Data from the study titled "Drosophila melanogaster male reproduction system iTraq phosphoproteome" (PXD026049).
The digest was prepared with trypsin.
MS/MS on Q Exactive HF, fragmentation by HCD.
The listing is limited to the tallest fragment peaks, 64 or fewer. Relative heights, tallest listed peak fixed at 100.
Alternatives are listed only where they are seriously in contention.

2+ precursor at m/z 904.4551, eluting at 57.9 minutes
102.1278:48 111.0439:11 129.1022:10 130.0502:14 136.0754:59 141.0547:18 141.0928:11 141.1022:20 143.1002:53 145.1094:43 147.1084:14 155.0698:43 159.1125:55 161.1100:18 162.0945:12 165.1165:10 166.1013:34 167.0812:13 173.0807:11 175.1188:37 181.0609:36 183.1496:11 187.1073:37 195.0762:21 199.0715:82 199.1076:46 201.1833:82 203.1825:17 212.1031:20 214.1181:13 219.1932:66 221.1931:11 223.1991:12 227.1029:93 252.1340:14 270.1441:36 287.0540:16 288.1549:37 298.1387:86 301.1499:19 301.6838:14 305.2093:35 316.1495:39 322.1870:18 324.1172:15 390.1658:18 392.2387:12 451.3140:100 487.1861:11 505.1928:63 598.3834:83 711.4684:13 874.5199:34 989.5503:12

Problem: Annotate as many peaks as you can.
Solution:
ion	m/z
b1+	130.05
imm Y	136.08
b2-H2O+	199.07
a3+	288.15
b3-H2O+	298.14
SVN internal	301.15
tag ion	305.21
b3+	316.15
PEY internal	390.17
y1+	451.31
PEYD internal	505.19
y2+	598.38
y3+	711.47
y4+	874.52
y5+	989.55

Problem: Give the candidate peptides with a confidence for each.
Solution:
1. [Acetyl]-SSVNPEYDYLFK[iTRAQ8plex] [high]